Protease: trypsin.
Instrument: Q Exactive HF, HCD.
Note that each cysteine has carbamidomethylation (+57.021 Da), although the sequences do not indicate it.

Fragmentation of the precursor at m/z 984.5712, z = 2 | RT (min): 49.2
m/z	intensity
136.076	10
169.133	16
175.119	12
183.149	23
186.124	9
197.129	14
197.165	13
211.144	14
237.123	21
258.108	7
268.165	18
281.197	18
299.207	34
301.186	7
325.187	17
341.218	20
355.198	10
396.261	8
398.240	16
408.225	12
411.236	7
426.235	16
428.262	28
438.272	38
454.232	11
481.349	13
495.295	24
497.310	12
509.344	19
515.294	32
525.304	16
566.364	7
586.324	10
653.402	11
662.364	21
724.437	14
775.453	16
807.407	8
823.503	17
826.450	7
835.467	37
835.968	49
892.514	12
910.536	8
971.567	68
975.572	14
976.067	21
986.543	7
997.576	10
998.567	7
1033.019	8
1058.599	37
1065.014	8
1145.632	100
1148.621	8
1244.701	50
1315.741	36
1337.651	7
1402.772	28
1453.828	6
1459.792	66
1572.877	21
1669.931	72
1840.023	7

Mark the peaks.
y1+ +R: 175.119
y4+ +PVG: 428.262
y5+ +S: 515.294
y6+ +F: 662.364
y7+ +L: 775.453
y9+ +PV: 971.567
y10+ +S: 1058.599
y11+ +S: 1145.632
y12+ +V: 1244.701
y13+ +A: 1315.741
y14+ +S: 1402.772
y15+ +G: 1459.792
y16+ +L: 1572.877
y17+ +P: 1669.931
y17++: 835.467
y19+ +GL: 1840.023
b2+ +KG: 186.124
b3+ +L: 299.207
b4+ +P: 396.261
b5+ +L: 509.344
b6+ +G: 566.364
b7+ +S: 653.402
b8+ +A: 724.437
b9+ +V: 823.503
b10+ +S: 910.536
b11+ +S: 997.576
y4-NH3+: 411.236
b3-H2O+: 281.197
a5+: 481.349
precursor-H2O++: 975.572
int(PV-CO): 169.133
int(LP-CO): 183.149
int(PV): 197.129
int(LP): 211.144
int(GLP): 268.165
int(PLGS): 355.198
int(PLGSA): 426.235
int(PLGSAV): 525.304
y17++ M+1: 835.968
precursor-H2O++ M+1: 976.067

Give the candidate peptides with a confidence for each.
KGLPLGSAVSSPVLFSPVGR - 99%

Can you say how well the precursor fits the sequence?
theoretical_mz=984.5675; error=+3.8 ppm.